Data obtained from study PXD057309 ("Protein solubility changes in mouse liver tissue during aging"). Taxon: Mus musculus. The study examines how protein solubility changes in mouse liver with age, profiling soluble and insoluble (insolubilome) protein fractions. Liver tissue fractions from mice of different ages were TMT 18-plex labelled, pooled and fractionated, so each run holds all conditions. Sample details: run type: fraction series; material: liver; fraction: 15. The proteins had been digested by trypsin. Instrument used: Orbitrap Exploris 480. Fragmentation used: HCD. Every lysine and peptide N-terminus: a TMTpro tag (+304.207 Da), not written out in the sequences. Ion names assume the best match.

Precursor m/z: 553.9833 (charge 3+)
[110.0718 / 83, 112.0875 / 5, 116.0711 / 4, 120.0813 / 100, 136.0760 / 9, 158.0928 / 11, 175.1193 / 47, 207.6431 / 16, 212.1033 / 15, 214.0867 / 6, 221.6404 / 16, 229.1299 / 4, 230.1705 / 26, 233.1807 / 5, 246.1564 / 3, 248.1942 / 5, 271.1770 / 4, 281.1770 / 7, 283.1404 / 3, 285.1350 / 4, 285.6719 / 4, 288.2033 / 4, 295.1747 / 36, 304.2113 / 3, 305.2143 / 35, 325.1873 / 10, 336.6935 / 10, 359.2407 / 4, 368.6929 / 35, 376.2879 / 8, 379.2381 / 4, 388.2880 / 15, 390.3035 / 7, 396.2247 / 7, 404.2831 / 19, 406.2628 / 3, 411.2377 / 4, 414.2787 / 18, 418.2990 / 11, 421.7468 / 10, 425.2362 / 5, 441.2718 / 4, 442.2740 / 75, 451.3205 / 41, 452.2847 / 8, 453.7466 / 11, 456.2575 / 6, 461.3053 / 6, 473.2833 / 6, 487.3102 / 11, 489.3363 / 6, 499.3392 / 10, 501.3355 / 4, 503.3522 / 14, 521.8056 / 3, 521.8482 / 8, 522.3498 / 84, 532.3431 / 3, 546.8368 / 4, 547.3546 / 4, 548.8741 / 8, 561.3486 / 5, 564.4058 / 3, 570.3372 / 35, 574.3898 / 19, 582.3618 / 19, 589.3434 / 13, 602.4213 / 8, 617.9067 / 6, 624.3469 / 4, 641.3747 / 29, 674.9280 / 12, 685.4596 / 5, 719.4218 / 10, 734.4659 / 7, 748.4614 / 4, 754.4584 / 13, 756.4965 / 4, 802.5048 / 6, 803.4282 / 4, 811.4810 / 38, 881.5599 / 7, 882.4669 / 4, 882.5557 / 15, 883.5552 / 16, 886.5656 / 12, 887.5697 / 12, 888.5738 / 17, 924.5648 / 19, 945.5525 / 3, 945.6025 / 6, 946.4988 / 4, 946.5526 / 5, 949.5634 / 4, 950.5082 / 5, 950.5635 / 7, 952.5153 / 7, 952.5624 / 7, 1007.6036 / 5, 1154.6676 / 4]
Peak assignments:
  175.1193 y1
  246.1564 y2
  359.2407 y3
  473.2833 y4
  570.3372 y5
  285.6719 y5²⁺
  641.3747 y6
  754.4584 y7
  811.4810 y8
  924.5648 y9
  442.2740 b1
  221.6404 b1²⁺
  589.3434 b2
  295.1747 b2²⁺
  368.6929 b3²⁺
  425.2362 b4²⁺
  453.7466 b5²⁺
  158.0928 y1-NH3
  229.1299 y2-NH3
  456.2575 y4-NH3
  624.3469 y6-NH3
  1007.6036 y10-CH4SO
  1154.6676 y11-CH4SO
  414.2787 a1
  561.3486 a2
  212.1033 int PN
  283.1404 int APN
  325.1873 int PNL
  396.2247 int IAPN
  110.0718 immonium H
  112.0875 immonium R-NH3
  120.0813 immonium F
  305.2143 cleaved tag
Candidate sequences: {"HFM(ox)LGIAPNLAR": "99%"}
Modifications: oxidation on M3; Molecular formula: C69[13C]7H123N19[15N]2O18S; Calculated monoisotopic mass: 1658.9251 Da; Explained intensity: 53%; Observed mass: 1658.928 Da; Order not fixed by the main ion series: none